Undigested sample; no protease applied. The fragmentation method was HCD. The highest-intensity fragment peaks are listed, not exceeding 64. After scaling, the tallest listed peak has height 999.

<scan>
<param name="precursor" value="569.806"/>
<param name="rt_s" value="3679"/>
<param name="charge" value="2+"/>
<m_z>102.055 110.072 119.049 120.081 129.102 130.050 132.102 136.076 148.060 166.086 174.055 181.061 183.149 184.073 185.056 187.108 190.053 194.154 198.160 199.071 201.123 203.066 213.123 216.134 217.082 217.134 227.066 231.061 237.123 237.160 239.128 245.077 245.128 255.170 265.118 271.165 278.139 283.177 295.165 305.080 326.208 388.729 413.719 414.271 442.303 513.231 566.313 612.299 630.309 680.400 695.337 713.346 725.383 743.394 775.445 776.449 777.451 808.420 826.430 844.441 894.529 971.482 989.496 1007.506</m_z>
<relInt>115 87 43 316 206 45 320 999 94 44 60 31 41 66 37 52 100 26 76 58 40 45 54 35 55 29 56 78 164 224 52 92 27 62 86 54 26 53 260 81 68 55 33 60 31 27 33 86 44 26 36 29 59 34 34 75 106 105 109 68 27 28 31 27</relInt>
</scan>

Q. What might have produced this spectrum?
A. EDASKVITYL [99%]

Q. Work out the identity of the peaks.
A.
m/z 102.055: a1
m/z 132.102: y1
m/z 136.076: imm(Y)
m/z 216.134: int. SK
m/z 217.082: a2
m/z 227.066: b2-H2O
m/z 237.123: int. TY-CO
m/z 245.077: b2
m/z 265.118: int. TY
m/z 295.165: y2
m/z 413.719: b8-H2O++
m/z 442.303: int. KVIT
m/z 513.231: b5-H2O
m/z 612.299: b6-H2O
m/z 630.309: b6
m/z 725.383: b7-H2O
m/z 743.394: b7
m/z 826.430: b8-H2O
m/z 844.441: b8
m/z 894.529: y8
m/z 989.496: b9-H2O
m/z 1007.506: b9